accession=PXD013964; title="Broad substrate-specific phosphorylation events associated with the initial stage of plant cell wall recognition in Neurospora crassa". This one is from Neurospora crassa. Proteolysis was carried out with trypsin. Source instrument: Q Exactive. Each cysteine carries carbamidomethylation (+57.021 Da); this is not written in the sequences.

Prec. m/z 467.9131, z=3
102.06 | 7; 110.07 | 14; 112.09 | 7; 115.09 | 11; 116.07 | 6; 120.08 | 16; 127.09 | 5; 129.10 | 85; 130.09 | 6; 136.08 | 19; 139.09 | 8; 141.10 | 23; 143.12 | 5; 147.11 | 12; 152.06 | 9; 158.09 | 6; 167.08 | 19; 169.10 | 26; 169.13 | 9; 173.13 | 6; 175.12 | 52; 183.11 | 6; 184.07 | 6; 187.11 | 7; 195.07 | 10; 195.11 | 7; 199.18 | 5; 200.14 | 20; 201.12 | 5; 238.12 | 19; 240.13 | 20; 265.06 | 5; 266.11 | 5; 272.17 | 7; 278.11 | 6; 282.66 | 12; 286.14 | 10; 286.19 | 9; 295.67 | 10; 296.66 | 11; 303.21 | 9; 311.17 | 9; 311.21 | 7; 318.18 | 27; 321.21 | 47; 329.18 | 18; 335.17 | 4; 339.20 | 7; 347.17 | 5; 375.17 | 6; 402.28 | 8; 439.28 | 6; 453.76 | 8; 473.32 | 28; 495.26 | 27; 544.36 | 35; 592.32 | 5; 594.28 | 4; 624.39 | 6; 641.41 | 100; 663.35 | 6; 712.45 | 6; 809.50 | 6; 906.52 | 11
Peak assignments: 102.06 = E immonium, 112.09 = R-NH3 immonium, 141.10 = PA-CO internal, 158.09 = y1-NH3, 169.10 = PA internal, 175.12 = y1, 183.11 = b2-NH3, 200.14 = b2, 240.13 = APA internal, 265.06 = PS[Phospho] internal, 286.19 = y2-NH3, 296.66 = b6-H3PO4 2+, 303.21 = y2, 311.17 = b3-H2O, 321.21 = y6 2+, 329.18 = b3, 339.20 = PAAV internal, 402.28 = y3, 473.32 = y4, 495.26 = b5-H3PO4, 544.36 = y5, 592.32 = b6-H3PO4, 624.39 = y6-NH3, 641.41 = y6, 663.35 = b7-H3PO4, 712.45 = y7, 809.50 = y8
Possible sequences:
- AKEPS[Phospho]PAPAAVKR: 0.99
Modified residues: phosphorylation on S5 | Molecular formula: C58H101N18O20P | Theoretical neutral mass: 1400.7177 Da | Cleavages seen: 10 of 12 | Protein match: CENP-C homolog (cen-c, Q7RV28) | Taxon: Neurospora crassa